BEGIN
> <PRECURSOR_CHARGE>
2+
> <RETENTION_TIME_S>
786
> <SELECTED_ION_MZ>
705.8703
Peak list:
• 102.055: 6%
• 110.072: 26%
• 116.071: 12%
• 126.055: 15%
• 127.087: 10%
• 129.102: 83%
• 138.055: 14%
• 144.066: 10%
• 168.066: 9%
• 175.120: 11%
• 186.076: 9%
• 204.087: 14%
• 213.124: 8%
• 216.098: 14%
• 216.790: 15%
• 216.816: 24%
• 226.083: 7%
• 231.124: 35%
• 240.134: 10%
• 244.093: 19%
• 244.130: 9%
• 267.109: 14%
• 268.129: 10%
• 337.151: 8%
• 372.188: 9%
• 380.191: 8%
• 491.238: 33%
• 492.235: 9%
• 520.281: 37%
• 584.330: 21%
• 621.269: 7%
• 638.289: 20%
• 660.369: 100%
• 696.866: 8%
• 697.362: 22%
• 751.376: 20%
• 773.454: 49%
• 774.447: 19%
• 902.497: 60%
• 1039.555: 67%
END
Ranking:
* NEKHEIPSTISR, high
Modified residues: none
Monoisotopic mass: 1409.7263 Da
Intensity explained: 63%
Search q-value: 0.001
Fragment matches: {"660.369": "y6", "1039.555": "y9", "902.497": "y8", "773.454": "y7", "520.281": "y9^2", "491.238": "b4-H2O", "110.072": "H immonium", "697.362": "parent-NH3^2", "584.330": "y10^2", "751.376": "b6", "638.289": "b5", "244.093": "b2", "267.109": "internal HE", "216.098": "a2", "175.120": "y1", "372.188": "b3", "380.191": "internal HEI", "696.866": "parent-H2O^2", "226.083": "b2-H2O", "621.269": "b5-NH3", "102.055": "E immonium"}

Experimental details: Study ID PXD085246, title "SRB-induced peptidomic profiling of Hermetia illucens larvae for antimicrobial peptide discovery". Sample source (organism): Hermetia illucens. The sample: material: whole larvae; time: fifth-instar larvae, 24 h after challenge; treatment: untreated control; extract: 8 M urea lysate, ultrafiltration filtrate (peptides). Keep in mind that nobody digested this sample with a protease before measuring it. Fragmentation: HCD; instrument: Q Exactive HF-X.